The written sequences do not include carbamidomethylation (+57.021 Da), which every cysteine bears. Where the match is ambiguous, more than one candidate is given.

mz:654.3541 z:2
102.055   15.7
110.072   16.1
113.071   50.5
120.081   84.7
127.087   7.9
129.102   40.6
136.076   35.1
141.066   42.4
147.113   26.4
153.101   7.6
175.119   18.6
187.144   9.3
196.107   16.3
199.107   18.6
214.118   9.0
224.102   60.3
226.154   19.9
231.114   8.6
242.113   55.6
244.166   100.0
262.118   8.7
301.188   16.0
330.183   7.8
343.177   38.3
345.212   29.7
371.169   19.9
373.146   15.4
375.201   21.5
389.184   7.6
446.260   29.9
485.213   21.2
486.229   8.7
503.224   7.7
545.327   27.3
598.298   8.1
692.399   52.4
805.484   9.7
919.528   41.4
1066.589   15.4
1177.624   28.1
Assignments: {"113.071": "a1", "120.081": "imm F", "129.102": "y1-H2O", "141.066": "b1", "147.113": "y1", "199.107": "internal TP", "214.118": "a2", "224.102": "b2-H2O", "226.154": "y2-H2O", "242.113": "b2", "244.166": "y2", "262.118": "internal FN", "345.212": "y3", "371.169": "b3-H2O", "375.201": "internal FNI", "389.184": "b3", "446.260": "y4", "485.213": "b4-H2O", "503.224": "b4", "545.327": "y5", "598.298": "b5-H2O", "692.399": "y6", "805.484": "y7", "919.528": "y8", "1066.589": "y9"}
Possible sequences: {"(carb)-PTFNIFVTTPK": 0.75}
Measured neutral mass: 1306.694 Da

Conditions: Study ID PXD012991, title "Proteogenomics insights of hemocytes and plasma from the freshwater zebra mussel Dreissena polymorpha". The sample originates from Dreissena polymorpha. Peptides were produced with trypsin as the protease. The spectra were recorded on Q Exactive.